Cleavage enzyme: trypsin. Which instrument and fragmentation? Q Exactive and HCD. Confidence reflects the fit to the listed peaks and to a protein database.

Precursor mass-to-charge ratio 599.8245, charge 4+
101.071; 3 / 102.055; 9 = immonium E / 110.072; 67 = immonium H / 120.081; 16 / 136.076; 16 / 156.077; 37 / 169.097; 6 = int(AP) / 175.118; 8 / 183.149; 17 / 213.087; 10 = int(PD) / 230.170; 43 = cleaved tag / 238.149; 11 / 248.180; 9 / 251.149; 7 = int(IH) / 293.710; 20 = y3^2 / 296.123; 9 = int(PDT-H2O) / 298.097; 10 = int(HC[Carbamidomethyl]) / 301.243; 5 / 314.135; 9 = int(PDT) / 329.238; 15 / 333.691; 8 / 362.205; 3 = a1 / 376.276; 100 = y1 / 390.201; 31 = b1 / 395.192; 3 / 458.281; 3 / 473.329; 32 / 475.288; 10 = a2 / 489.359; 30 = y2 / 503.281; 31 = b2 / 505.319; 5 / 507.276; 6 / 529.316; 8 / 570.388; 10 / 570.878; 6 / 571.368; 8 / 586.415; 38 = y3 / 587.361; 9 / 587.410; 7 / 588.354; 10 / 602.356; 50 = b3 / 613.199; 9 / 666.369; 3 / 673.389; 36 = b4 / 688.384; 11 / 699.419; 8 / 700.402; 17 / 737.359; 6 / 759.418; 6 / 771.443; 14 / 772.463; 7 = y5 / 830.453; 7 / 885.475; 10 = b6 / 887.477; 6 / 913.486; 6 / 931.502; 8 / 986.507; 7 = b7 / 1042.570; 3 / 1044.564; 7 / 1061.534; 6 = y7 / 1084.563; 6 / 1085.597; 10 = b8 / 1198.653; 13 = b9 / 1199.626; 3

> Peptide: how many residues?
Peptide length = 17 residues.

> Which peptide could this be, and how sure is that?
1. [TMT6plex]-C[Carbamidomethyl]IVAPDTVIHC[Carbamidomethyl]EGEPIK[TMT6plex], probability 0.99